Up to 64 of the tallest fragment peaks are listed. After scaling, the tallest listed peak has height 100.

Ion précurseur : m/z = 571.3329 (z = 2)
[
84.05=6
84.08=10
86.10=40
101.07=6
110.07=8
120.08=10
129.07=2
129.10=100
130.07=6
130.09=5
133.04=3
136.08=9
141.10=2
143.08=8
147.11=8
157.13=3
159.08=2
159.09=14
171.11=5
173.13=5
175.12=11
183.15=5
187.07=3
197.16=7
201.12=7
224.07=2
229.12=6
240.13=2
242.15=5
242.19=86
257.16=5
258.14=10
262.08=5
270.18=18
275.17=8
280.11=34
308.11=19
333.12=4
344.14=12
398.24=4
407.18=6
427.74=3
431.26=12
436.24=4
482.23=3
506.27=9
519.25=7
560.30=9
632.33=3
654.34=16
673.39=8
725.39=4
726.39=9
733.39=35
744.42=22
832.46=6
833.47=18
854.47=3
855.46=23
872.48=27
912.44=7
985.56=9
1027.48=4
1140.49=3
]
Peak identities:
mz,ion
147.11,y1 +K
275.17,y2 +Q
431.26,y4 +GV
560.30,y5 +E
673.39,y6 +L
744.42,y7 +A
872.48,y8 +Q
985.56,y9 +L
270.18,b2 +[+57.0215]-VL
398.24,b3 +Q
130.09,y1-NH3
257.16,y2-H2O
258.14,y2-NH3
854.47,y8-H2O
855.46,y8-NH3
427.74,y8-H2O^2+
129.10,a1
242.19,a2
159.08,int EG-CO
187.07,int EG
242.15,int LQ
84.05,E-H2O immonium
84.08,K-NH3 immonium
86.10,L/I immonium
101.07,Q immonium
Proposed peptide: [+57.0215]-VLQALEGVQK
How sure: fair, 80%
Alternative assignments: none in contention
Observed mass: 1140.651 Da

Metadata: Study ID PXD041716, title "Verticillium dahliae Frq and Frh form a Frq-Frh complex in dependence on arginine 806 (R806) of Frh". Taxonomy: Verticillium dahliae JR2. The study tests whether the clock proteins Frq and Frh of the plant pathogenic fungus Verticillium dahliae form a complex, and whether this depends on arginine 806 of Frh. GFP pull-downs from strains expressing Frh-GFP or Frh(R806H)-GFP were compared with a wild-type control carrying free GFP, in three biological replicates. Sample details: strain: JR2; material: mycelium; medium: simulated xylem medium; time: 2 days; extract: GFP pull-down eluate. The proteins had been digested by trypsin. Which instrument? Q Exactive HF. Fragment m/z values are singly charged equivalents where a charge could be assigned, and as recorded otherwise.